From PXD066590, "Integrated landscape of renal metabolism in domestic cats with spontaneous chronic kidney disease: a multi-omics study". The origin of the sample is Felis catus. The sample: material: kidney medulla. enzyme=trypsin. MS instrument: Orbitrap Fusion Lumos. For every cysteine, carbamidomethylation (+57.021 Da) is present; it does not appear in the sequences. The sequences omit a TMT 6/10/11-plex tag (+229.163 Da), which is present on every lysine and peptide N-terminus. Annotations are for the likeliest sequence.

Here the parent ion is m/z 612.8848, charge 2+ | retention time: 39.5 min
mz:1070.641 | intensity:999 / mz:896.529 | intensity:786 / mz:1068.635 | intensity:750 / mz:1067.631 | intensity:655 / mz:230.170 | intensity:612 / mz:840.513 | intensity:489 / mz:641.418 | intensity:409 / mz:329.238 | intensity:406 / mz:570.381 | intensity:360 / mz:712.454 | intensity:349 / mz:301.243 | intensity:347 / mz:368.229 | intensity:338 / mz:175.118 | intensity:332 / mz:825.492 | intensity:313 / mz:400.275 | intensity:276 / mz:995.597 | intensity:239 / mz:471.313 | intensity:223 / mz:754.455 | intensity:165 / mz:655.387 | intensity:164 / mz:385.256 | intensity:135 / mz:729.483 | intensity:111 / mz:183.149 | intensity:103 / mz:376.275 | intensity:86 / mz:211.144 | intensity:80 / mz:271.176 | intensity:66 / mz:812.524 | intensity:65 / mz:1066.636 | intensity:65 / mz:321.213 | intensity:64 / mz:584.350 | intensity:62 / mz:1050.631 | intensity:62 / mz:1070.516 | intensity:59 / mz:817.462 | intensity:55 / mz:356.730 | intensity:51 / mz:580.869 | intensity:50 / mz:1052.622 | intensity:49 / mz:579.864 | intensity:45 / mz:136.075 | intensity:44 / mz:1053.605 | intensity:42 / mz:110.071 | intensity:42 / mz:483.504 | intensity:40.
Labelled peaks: y9 = 896.529 | tag ion = 230.170 | b7 = 840.513 | b5 = 641.418 | b1 = 329.238 | b4 = 570.381 | b6 = 712.454 | a1 = 301.243 | y3-NH3 = 368.229 | y1 = 175.118 | y8 = 825.492 | b2 = 400.275 | b3 = 471.313 | y7 = 754.455 | y6 = 655.387 | y3 = 385.256 | int PL-CO = 183.149 | int PL = 211.144 | y2-NH3 = 271.176 | y5 = 584.350
Hits: {"VAAVAAQPLR": "99%"}
Mods: only the fixed ones
Formula: C52[13C]4H98N15[15N]O14
Theoretical neutral mass: 1223.7553 Da
Intensity explained: 63%
Bonds covered: 8 of 9
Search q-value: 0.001
Source protein: Apolipoprotein E (NOP53, A0ABI7Y5R7)
Neutral mass: 1223.755 Da
Peptide ends: one end was not made by the enzyme